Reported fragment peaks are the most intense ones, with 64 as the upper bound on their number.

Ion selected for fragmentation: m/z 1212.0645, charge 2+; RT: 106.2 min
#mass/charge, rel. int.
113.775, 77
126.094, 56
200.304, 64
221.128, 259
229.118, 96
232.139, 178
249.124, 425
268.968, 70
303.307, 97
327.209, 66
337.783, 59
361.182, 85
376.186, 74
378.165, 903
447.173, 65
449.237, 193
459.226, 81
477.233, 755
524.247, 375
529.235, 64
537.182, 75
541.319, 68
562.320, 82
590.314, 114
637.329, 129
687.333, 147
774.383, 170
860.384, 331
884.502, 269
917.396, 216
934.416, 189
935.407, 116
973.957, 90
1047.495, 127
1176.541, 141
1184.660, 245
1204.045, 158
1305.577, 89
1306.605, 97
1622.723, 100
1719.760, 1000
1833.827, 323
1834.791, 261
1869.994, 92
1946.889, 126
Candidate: TFEVINPSTEEEIC[+57.0215]HIYEGR 99%
Chemical formula: C105H159N27O37S | Mass error: +1.4 ppm | Backbone bonds with an ion: 15 of 19 | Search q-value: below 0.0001 | Order not shown by the fragments: T1-F2, S8-E10, G19-R20
Labelled peaks: a2 221.128, int. EV 229.118, y2 232.139, b2 249.124, y3 361.182, int. FEV 376.186, b3 378.165, int. STEE 447.173, a4 449.237, b4-H2O 459.226, b4 477.233, y4 524.247, a5 562.320, b5 590.314, y5 637.329, b6-NH3 687.333, y6 774.383, y14 2+ 860.384, y15 2+ 917.396, y7 934.416, y16 2+ 973.957, y8 1047.495, y9 1176.541, y10 1305.577, y13 1622.723, y14 1719.760, y15 1833.827, y16 1946.889

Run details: Digestion of the proteins employed trypsin. Fragmentation mode: HCD.